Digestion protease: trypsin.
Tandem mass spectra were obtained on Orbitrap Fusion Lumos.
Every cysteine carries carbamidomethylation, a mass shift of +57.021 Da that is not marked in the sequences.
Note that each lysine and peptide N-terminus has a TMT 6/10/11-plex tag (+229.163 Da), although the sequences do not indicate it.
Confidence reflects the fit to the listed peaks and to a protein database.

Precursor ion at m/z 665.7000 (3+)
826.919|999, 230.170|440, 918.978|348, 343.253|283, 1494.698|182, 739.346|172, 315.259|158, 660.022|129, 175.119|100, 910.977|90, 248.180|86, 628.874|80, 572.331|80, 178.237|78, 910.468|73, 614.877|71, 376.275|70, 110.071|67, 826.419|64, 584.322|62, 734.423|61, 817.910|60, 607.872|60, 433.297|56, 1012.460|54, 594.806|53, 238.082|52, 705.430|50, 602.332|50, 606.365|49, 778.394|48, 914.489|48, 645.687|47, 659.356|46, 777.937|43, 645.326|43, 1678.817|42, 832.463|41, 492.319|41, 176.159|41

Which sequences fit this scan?
IPGKECIPNSHER
Assignment confidence: confident

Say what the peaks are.
y12²⁺: 826.92
intact tag: 230.17
b1: 343.25
y6: 739.35
a1: 315.26
p-NH3³⁺: 660.02
y1: 175.12
b7²⁺: 628.87
b6²⁺: 572.33
imm(H): 110.07
b9²⁺: 734.42
y12-H2O²⁺: 817.91
y8: 1012.46
y11²⁺: 778.39
int(PGKECI): 914.49
b10²⁺: 777.94
b5²⁺: 492.32